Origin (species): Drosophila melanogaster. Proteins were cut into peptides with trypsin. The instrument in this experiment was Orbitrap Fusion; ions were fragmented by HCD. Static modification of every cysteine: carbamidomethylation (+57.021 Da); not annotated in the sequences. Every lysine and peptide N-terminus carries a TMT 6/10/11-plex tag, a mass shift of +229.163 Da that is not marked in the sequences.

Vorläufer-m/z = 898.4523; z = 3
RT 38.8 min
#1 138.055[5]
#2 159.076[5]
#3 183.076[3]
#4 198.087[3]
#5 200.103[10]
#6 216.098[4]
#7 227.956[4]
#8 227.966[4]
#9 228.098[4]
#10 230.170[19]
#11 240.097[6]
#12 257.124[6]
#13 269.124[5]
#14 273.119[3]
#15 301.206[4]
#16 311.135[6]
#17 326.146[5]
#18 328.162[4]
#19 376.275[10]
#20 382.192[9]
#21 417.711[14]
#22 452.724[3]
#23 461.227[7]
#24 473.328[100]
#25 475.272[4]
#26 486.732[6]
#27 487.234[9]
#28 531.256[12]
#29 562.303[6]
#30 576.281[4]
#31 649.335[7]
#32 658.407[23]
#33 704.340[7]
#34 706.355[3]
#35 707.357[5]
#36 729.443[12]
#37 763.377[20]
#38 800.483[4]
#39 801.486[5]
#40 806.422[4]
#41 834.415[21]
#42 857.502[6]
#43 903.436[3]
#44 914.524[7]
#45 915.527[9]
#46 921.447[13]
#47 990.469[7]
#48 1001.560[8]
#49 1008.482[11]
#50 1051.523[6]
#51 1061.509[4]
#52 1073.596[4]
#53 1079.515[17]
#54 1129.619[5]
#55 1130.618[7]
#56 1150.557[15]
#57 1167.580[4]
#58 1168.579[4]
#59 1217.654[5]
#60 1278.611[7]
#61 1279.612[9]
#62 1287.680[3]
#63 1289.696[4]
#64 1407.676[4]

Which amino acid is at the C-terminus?
K (lysine).

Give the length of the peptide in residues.
The peptide has 27 residues.

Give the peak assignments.
376.28 = y1; 473.33 = y2; 658.41 = y4; 729.44 = y5; 800.48 = y6; 857.50 = y7; 914.52 = y8; 1001.56 = y9; 1129.62 = y11; 1287.68 = y13; 301.21 = b1; 475.27 = b3; 562.30 = b4; 649.34 = b5; 706.36 = b6; 763.38 = b7; 834.42 = b8; 921.45 = b9; 1008.48 = b10; 1079.52 = b11; 1150.56 = b12; 1278.61 = b13; 903.44 = b9-18; 990.47 = b10-18; 1061.51 = b11-18; 806.42 = a8; 1051.52 = a11; 159.08 = int. AS; 198.09 = int. GAS-18; 200.10 = int. AQ; 216.10 = int. GAS; 257.12 = int. QQ; 273.12 = int. SGGA; 328.16 = int. AQQ; 230.17 = cleaved tag; 915.53 = y8+i; 1130.62 = y11+i; 1279.61 = b13+i

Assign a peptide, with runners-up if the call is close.
1) ASSSSGGASSAAQQASGASGGAAGQPK (99%)

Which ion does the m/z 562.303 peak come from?
m/z: 562.303 | Ion: b4 | Description: the first 4 residues (ASSS), charge 1+

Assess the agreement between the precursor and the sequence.
The calculated m/z equals 898.4545; accordingly, the error equals -2.5 ppm.

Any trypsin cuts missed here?
Zero missed sites.